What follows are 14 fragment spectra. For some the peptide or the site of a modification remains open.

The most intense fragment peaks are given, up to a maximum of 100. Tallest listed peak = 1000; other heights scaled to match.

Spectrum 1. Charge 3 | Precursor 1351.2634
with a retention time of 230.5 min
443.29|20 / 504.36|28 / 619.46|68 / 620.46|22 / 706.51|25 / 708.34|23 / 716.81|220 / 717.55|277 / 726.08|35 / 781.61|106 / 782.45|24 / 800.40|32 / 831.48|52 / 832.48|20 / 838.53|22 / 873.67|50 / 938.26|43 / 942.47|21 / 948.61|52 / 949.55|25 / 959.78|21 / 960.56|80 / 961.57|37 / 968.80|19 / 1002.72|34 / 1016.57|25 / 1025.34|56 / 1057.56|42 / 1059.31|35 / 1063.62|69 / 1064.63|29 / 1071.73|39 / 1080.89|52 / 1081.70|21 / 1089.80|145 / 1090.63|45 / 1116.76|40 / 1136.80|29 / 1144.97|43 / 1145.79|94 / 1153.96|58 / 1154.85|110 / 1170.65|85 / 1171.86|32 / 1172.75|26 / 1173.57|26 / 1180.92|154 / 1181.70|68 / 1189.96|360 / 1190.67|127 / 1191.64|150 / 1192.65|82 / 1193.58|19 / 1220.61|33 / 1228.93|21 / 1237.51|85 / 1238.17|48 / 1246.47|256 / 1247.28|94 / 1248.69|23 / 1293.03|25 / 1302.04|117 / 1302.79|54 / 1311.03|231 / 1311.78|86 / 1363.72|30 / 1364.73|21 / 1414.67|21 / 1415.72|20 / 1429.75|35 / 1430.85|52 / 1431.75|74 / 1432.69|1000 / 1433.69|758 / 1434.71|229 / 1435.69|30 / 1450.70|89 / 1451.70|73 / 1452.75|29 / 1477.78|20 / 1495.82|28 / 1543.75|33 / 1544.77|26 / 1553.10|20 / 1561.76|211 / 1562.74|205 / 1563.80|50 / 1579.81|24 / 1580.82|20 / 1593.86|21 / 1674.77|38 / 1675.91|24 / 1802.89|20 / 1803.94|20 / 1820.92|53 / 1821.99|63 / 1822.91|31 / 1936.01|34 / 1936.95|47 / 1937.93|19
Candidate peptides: no peptide assigned

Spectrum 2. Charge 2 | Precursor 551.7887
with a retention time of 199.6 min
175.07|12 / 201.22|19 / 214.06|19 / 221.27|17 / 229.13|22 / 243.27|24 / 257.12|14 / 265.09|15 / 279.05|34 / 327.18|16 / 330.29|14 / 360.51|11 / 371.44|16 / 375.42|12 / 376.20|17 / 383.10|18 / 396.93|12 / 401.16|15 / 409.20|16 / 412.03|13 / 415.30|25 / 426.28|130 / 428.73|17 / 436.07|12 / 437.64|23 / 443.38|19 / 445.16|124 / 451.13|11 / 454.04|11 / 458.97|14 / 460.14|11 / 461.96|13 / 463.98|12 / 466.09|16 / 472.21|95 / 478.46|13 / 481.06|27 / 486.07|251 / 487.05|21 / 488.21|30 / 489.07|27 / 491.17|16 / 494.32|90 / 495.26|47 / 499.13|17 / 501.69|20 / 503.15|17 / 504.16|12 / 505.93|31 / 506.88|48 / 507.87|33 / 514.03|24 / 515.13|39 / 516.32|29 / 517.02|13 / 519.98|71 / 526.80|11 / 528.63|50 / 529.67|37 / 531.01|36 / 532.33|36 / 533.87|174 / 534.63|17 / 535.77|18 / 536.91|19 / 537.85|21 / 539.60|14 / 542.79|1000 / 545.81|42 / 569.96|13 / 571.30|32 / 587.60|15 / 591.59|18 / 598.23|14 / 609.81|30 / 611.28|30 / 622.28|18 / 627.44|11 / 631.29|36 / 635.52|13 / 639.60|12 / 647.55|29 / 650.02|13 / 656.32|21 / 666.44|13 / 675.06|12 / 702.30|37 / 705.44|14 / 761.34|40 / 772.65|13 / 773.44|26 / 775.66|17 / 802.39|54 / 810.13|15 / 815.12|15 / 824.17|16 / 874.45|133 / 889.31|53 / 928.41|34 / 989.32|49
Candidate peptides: no confident match

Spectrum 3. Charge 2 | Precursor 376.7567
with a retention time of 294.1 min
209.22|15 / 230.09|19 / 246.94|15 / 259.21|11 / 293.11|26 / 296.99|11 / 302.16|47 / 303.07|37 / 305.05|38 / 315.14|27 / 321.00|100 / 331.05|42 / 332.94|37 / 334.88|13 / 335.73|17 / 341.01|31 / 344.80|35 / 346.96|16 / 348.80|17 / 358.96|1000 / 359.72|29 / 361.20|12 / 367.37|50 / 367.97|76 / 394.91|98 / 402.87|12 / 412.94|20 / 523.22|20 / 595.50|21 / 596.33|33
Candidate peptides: unassigned

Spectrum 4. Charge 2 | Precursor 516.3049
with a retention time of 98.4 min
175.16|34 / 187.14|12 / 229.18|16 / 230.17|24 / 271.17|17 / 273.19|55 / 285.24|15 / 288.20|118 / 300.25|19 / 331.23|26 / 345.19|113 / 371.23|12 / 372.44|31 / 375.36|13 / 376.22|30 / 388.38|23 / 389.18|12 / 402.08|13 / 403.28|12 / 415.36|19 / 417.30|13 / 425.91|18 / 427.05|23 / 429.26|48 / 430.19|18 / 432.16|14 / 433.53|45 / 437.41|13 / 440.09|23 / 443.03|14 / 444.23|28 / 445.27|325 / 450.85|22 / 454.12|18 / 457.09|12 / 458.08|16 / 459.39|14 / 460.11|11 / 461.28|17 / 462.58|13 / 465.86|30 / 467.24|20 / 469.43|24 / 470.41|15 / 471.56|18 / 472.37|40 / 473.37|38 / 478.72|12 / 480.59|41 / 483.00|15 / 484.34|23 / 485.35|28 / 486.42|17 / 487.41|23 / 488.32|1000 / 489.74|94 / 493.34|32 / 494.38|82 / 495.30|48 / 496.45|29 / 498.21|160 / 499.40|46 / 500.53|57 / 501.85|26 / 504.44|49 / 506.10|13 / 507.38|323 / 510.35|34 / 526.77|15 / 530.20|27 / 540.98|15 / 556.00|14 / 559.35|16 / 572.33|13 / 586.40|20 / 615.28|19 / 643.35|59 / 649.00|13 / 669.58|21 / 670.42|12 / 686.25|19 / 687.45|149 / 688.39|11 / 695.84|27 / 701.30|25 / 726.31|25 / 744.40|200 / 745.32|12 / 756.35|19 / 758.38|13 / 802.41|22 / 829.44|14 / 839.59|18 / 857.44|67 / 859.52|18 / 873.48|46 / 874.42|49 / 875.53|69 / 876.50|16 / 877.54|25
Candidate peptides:
1) (+229.16)-DQGITLR [probable]
Ion assignments: 445.27: a2; 507.38: p-H2O++; 744.40: b5; 687.45: y6; 288.20: y2; 345.19: b1; 857.44: b6; 643.35: b4; 175.16: y1; 485.35: y4-NH3; 530.20: b3; 726.31: b5-H2O; 484.34: y4-H2O; 745.32: b5 13C; 688.39: y6 13C

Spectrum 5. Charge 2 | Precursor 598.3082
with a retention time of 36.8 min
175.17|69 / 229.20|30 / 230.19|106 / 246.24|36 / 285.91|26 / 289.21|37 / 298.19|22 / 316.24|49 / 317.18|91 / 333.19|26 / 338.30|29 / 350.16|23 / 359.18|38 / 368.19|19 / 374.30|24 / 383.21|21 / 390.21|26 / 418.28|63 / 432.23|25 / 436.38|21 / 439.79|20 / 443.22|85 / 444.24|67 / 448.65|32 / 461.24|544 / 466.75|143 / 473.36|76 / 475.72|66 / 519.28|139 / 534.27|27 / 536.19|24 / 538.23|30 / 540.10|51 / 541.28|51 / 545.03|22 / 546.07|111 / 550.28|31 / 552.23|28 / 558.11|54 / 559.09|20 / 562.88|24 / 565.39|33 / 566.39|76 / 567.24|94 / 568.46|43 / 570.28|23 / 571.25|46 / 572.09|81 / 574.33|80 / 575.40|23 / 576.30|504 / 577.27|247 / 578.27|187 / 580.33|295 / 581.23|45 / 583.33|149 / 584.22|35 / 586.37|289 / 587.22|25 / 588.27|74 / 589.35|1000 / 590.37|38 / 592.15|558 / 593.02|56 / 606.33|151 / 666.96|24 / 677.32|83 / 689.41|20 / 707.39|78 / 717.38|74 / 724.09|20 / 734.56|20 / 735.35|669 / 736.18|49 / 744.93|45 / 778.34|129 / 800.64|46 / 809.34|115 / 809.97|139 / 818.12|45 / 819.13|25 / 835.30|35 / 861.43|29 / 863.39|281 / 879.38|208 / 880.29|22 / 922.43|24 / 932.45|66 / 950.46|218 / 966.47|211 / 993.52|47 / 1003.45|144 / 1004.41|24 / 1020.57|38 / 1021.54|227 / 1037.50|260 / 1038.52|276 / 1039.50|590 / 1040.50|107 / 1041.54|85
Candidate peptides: not identified

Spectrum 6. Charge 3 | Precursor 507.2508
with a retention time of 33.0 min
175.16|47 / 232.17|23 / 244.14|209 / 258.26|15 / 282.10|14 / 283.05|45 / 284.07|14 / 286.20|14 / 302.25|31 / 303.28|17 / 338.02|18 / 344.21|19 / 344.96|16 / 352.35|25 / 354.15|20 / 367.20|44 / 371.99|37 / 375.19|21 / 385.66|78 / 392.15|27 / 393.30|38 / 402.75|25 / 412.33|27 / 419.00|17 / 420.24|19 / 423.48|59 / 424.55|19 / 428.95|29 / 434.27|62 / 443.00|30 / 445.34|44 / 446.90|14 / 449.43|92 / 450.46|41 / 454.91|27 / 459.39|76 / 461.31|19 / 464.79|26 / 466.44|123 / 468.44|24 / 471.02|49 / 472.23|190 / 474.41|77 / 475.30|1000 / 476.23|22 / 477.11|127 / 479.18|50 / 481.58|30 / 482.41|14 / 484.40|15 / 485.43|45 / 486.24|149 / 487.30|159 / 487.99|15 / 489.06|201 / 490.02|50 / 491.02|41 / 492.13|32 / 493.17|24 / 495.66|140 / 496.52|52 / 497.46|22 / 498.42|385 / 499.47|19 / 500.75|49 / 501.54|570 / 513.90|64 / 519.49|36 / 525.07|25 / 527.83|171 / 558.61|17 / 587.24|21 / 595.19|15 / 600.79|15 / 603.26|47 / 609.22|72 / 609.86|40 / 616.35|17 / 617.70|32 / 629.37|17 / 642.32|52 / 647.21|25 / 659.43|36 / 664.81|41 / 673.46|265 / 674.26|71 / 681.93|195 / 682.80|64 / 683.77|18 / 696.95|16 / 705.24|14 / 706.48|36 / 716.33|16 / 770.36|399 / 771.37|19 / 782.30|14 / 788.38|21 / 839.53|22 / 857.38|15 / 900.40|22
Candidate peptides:
1) (+229.16)-REC(+57.02)GNAHYQR [likely]
Ion assignments: 501.54: p-H2O+++; 498.42: b2-NH3; 673.46: b9++; 527.83: b7++; 487.30: a2; 466.44: y3; 449.43: b9+++; 603.26: y4; 175.16: y1; 788.38: y6; 499.47: b2-NH3 13C

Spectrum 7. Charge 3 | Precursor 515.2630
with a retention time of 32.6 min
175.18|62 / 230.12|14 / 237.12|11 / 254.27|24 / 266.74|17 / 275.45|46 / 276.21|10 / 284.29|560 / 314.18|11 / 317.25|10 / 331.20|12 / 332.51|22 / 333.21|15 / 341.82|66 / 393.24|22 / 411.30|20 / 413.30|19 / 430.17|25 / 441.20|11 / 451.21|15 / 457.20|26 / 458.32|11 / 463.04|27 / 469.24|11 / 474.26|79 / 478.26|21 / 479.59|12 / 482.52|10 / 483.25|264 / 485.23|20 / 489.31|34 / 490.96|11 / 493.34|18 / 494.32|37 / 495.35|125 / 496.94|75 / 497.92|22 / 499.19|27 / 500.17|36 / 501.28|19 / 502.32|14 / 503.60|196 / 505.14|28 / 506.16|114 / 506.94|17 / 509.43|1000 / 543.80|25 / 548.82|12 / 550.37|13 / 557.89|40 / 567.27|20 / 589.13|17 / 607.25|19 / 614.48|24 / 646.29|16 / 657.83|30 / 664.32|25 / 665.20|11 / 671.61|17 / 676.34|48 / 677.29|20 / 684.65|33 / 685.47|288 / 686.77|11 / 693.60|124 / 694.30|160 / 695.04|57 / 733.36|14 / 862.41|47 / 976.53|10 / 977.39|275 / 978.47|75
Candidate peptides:
1) (+229.16)-SGAGSGSEDHVRR [confident]
Ion assignments: 509.43: p-H2O+++; 284.29: y4++; 685.47: b12++; 977.39: b9; 978.47: b9 13C; 341.82: y5++; 175.18: y1; 862.41: b8; 557.89: b10++; 489.31: b9++; 664.32: y5-H2O; 430.17: y3; 614.48: y12++; 478.26: y8++; 567.27: y4; 665.20: y5-H2O 13C

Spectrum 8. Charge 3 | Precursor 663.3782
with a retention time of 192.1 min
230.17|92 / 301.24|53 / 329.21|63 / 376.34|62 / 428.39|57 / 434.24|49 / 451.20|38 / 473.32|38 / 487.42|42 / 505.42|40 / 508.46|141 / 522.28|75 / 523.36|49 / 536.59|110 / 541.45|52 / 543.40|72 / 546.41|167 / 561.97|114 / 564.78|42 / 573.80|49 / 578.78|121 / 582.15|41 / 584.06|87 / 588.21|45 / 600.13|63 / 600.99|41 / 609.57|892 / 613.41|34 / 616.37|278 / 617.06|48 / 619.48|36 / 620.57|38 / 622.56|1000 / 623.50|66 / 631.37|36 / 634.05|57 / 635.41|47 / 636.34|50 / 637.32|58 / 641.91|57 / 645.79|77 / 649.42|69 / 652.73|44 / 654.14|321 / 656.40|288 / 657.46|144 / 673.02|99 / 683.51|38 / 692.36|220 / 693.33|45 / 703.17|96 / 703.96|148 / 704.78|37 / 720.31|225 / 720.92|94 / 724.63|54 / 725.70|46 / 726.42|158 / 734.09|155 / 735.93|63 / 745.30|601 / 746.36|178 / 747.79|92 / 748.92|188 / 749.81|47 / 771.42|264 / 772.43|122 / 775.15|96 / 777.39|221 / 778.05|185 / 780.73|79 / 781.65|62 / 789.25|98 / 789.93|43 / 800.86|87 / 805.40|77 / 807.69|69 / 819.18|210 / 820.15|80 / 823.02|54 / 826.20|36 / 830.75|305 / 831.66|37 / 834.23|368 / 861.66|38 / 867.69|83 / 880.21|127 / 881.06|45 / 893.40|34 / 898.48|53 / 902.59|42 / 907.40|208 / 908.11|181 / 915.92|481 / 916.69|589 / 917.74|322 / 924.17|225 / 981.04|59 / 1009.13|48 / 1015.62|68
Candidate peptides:
1) (+229.16)-VVLDDK(+229.16)DYFLFR [confident]
Ion assignments: 622.56: b7++; 609.57: y7++; 745.30: y5; 834.23: b10++; 830.75: y11++; 656.40: b4; 771.42: b5; 777.39: b9++; 907.40: b11++; 746.36: y5 13C; 703.96: b8++; 657.46: b4 13C; 772.43: b5 13C; 329.21: b1; 428.39: b2; 301.24: a1; 541.45: b3

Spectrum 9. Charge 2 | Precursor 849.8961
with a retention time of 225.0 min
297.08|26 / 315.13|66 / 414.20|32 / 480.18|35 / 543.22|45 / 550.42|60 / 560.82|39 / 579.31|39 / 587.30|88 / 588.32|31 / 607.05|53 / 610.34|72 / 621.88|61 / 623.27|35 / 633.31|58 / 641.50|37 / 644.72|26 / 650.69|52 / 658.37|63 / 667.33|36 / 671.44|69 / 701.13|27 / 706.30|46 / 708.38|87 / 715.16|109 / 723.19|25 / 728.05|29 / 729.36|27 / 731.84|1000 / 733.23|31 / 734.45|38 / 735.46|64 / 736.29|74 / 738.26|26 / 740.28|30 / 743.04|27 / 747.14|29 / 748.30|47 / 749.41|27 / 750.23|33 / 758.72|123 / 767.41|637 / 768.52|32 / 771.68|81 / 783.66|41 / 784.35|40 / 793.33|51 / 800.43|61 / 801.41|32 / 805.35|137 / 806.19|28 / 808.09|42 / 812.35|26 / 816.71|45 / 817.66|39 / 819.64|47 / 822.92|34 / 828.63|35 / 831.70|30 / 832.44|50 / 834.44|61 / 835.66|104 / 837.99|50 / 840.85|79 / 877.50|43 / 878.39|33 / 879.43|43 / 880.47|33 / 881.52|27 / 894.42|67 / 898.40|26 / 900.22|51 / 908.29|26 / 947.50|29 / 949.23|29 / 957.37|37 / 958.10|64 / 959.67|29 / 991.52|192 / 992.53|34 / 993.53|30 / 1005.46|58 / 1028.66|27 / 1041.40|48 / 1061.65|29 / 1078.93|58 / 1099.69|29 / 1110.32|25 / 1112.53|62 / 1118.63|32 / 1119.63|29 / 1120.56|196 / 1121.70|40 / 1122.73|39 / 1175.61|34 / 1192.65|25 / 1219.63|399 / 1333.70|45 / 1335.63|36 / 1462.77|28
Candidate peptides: unidentified

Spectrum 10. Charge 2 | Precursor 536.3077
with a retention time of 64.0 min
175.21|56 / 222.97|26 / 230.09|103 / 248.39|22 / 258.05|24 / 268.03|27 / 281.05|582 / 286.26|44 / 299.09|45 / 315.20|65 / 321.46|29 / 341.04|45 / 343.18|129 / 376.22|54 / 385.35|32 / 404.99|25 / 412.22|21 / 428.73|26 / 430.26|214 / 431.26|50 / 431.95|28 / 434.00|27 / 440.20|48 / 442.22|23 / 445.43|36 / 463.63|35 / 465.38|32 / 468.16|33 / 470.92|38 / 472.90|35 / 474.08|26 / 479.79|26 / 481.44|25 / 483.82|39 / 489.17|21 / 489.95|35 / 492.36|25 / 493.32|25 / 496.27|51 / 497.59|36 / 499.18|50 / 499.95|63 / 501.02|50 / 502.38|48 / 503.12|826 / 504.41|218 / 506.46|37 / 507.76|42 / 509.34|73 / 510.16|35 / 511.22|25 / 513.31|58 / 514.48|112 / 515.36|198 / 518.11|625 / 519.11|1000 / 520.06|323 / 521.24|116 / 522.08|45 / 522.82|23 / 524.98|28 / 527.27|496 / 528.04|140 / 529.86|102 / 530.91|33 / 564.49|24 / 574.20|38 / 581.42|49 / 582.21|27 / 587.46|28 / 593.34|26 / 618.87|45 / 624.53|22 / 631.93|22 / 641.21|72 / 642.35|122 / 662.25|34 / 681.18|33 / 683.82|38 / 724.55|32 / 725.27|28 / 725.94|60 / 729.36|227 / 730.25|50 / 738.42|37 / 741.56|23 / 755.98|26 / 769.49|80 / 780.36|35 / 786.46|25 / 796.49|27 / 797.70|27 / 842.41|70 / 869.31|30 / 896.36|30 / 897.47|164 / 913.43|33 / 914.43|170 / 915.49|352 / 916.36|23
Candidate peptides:
1) (+229.16)-LSPNQQR [likely]
Ion assignments: 729.36: y6; 430.26: b2; 897.47: b6; 343.18: b1; 642.35: y5; 769.49: b5; 509.34: b3-H2O; 315.20: a1; 730.25: y6 13C; 431.26: y3; 412.22: b2-H2O

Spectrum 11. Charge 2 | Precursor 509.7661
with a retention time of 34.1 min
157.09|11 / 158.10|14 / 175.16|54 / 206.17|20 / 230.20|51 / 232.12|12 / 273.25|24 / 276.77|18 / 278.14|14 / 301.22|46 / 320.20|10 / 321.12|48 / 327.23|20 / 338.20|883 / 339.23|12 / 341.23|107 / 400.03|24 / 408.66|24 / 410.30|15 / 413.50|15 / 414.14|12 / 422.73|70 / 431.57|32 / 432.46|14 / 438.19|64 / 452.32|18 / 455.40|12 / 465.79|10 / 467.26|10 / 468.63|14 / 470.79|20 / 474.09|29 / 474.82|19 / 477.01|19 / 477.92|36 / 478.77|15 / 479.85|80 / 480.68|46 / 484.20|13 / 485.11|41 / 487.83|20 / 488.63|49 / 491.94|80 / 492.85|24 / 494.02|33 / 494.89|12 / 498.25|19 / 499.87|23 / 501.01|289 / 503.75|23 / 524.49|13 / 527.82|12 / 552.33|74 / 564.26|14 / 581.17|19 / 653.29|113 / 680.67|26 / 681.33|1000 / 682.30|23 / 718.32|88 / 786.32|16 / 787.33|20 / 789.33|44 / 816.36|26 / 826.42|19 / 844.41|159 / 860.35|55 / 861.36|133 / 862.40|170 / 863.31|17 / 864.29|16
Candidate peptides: unknown

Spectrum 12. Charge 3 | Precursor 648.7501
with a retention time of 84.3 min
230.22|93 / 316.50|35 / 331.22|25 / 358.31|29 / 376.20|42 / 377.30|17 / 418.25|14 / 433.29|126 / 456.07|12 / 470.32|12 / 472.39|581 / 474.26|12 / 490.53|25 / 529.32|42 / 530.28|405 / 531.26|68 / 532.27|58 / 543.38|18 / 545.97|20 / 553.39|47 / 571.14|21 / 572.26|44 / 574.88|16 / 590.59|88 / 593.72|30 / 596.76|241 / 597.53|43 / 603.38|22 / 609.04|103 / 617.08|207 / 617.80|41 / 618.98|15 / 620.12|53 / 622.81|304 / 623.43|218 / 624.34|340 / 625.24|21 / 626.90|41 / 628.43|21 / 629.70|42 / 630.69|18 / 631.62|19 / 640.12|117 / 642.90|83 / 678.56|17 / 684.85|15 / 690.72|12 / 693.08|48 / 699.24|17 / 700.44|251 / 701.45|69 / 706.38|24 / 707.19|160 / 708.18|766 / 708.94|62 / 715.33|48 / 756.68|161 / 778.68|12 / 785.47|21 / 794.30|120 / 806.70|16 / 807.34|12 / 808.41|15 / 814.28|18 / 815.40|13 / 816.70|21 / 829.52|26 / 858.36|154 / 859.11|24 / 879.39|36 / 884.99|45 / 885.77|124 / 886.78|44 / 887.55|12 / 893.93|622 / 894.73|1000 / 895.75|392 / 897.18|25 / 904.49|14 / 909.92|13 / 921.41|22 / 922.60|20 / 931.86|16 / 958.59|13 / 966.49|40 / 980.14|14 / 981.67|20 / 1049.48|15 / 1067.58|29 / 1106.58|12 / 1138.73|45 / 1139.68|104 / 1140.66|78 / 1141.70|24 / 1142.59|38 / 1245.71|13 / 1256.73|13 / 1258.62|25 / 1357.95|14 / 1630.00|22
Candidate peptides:
1) (+229.16)-GAGDK(+229.16)K(+229.16)PAVGK(+229.16) [confident]
Ion assignments: 708.18: y7++; 472.39: y7+++; 530.28: b4; 622.81: b6++; 700.44: y5; 756.68: b9++ or y8-H2O++; 707.19: b8++; 433.29: y2; 794.30: y9++; 642.90: p-H2O+++; 701.45: y5 13C; 531.26: b4 13C; 376.20: y1; 529.32: y6++; 829.52: y10++; 603.38: y4

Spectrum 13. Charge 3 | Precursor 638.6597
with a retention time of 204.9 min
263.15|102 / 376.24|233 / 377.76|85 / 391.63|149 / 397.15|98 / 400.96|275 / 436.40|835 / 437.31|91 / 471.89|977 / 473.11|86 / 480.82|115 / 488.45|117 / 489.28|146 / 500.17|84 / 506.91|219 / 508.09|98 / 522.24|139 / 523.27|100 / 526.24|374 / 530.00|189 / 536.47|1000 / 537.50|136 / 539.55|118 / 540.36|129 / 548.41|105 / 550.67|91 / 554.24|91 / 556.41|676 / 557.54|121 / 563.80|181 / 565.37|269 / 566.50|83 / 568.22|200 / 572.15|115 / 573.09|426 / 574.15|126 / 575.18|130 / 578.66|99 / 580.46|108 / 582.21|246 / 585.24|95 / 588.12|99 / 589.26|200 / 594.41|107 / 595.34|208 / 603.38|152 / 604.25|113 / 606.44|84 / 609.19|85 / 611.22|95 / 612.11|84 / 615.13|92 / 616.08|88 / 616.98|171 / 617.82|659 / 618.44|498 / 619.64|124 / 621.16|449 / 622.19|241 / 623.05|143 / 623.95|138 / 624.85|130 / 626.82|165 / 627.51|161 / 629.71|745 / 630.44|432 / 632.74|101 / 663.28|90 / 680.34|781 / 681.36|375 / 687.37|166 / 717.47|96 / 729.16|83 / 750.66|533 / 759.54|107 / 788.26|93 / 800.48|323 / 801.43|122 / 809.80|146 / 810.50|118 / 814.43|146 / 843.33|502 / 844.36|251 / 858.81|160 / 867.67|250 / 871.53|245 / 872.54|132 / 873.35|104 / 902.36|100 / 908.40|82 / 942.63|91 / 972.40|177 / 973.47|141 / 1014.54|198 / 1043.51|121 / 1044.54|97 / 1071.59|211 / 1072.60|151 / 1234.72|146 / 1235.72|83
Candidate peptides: no peptide assigned

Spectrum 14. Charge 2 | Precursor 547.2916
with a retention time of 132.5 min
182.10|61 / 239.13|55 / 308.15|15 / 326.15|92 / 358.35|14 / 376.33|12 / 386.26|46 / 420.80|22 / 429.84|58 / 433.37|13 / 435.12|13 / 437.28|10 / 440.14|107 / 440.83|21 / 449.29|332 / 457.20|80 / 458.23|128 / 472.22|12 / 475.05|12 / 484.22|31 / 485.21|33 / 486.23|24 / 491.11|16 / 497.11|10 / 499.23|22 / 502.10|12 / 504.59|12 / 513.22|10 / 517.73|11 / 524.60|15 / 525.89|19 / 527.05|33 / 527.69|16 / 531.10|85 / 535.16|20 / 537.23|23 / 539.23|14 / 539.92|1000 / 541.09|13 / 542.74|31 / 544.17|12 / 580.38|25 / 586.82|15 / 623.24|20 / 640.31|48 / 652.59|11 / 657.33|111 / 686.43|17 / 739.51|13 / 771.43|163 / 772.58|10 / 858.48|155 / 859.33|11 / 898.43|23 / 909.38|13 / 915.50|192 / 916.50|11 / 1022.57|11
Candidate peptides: no peptide assigned

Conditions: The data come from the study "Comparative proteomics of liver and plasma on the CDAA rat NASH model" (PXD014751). Taxonomy: Rattus norvegicus. Enzyme used for proteolysis: trypsin. Peptides were fragmented with CID and the spectra were recorded on Orbitrap Fusion Lumos. MS2 resolution: low (0.5 m/z tolerance).